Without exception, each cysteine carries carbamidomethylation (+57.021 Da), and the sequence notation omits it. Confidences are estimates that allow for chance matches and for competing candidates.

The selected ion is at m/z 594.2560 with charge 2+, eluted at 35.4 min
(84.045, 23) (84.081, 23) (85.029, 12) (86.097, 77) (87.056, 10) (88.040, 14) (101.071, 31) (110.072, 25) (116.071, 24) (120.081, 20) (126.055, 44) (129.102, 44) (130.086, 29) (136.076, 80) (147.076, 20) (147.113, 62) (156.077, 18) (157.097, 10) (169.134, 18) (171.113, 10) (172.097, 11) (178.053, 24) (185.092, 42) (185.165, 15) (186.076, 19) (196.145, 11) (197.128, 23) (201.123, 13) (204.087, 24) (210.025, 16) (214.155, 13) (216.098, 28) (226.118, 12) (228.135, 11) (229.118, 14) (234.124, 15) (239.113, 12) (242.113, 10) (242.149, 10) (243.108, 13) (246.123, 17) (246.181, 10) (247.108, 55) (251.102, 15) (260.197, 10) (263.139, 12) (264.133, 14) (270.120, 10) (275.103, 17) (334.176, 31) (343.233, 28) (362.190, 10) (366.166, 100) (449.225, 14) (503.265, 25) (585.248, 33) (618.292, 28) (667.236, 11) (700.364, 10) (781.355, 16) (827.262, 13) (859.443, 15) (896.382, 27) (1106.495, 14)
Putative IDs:
1. QYDYDCPVK: near certain
Modifications: only the fixed ones
Molecular formula: C52H74N12O18S
Theoretical neutral mass: 1186.4965 Da
Precursor mass error: +0.8 ppm
Share of listed intensity explained: 36%
Bond coverage: 7 of 8
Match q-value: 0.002
From protein: Uncharacterized protein (PLOB_00001912, A0ABN8Q3T8)
Position in protein: 50-58
Organism: Porites lobata
Observed mass: 1186.497 Da
Peptide ends: one end was not made by the enzyme
Identified fragments: 147.113: y1 | 246.181: y2 | 343.233: y3 | 503.265: y4 | 618.292: y5 | 781.355: y6 | 896.382: y7 | 129.102: y1-H2O | 130.086: y1-NH3 | 275.103: b2-NH3 | 667.236: b5-H2O | 827.262: b6-H2O | 101.071: a1 | 264.133: a2 | 585.248: prec-H2O++ | 84.045: imm(Q-NH3) | 84.081: imm(K-NH3) | 88.040: imm(D) | 136.076: imm(Y)

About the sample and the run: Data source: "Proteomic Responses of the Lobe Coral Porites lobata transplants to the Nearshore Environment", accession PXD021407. The sample analysed here came from Porites lobata. Sample conditions: material: coral fragment; extract: host S9 post-mitochondrial protein fraction, tryptic digest. The peptides result from digestion with trypsin. Data were collected with HCD fragmentation on Q Exactive.